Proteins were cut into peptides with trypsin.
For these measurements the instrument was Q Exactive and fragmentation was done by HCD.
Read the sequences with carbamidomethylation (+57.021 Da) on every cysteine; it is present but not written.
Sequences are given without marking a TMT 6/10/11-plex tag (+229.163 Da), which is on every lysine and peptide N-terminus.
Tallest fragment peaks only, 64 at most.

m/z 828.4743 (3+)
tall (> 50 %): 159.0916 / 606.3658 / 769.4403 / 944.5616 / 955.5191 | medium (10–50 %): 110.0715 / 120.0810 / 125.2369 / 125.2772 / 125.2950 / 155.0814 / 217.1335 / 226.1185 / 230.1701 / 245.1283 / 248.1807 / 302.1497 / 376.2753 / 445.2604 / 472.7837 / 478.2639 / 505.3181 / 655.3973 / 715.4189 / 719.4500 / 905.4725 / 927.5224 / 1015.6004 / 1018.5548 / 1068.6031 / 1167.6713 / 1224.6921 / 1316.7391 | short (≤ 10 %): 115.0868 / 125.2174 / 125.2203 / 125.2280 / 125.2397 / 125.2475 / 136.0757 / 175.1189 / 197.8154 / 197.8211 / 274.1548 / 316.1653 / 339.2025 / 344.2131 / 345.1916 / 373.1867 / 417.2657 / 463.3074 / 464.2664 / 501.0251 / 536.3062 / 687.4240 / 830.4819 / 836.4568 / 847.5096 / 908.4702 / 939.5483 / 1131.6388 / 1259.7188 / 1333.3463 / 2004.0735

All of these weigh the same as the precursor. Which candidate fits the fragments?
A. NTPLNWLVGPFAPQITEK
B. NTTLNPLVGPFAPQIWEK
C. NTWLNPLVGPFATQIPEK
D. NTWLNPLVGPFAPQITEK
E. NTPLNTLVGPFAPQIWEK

Option A. Number of matched b and y ions: 18 for A, 4 for B, 13 for C, 16 for D and 6 for E.

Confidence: 0.99
Ions assigned: 120.0810: immonium F | 155.0814: int GP | 159.0916: immonium W | 217.1335: int PF-CO | 226.1185: int PQ | 230.1701: whole tag | 245.1283: int PF | 302.1497: int GPF | 316.1653: int PFA | 339.2025: int PQI | 344.2131: b1 | 373.1867: int GPFA | 376.2753: y1 | 417.2657: a2 | 445.2604: b2 | 464.2664: y6-NH3^2 | 472.7837: y6^2 | 505.3181: y2 | 606.3658: y3 | 655.3973: b4 | 719.4500: y4 | 769.4403: b5 | 830.4819: y5-NH3 | 847.5096: y5 | 927.5224: a6 | 944.5616: y6 | 955.5191: b6 | 1015.6004: y7 | 1068.6031: b7 | 1167.6713: b8 | 1224.6921: b9 | 1259.7188: y9 | 1316.7391: y10